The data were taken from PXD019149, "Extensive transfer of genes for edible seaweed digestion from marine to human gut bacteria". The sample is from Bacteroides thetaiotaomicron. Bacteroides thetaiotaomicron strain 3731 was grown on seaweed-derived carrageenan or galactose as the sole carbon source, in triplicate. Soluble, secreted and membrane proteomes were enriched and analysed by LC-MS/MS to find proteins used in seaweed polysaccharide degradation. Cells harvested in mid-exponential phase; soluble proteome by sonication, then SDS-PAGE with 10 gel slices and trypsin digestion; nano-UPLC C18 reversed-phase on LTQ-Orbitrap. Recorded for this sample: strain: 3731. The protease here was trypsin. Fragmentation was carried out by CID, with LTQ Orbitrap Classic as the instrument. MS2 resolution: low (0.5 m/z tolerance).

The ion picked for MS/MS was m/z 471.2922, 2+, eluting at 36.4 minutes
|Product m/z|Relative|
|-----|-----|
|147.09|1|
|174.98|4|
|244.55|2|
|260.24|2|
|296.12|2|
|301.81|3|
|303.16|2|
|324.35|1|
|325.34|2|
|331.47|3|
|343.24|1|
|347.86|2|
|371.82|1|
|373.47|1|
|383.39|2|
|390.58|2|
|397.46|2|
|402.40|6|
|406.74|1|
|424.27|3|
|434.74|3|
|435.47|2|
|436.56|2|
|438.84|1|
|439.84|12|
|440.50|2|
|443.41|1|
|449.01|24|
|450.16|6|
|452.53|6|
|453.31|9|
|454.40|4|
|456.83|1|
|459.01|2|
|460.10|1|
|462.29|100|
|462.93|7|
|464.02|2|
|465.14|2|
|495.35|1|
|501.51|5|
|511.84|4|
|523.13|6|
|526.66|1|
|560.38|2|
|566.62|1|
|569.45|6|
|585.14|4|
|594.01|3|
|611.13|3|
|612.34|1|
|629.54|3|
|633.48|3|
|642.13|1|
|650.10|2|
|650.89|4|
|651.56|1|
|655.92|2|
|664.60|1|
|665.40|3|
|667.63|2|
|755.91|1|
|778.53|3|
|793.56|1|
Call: QALQVAALK [0.99]
Explained intensity: 43%; Bonds covered: 5 of 8; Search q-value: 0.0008; From protein: Aspartate carbamoyltransferase regulatory chain (pyrI, Q8A9S4); Organism: Bacteroides thetaiotaomicron
Assigned peaks: parent-H2O++ 462.29, y4 402.40, y5 501.51, y3 331.47, b4-NH3 424.27, b7-NH3 665.40, y6 629.54, b8-NH3 778.53, y2 260.24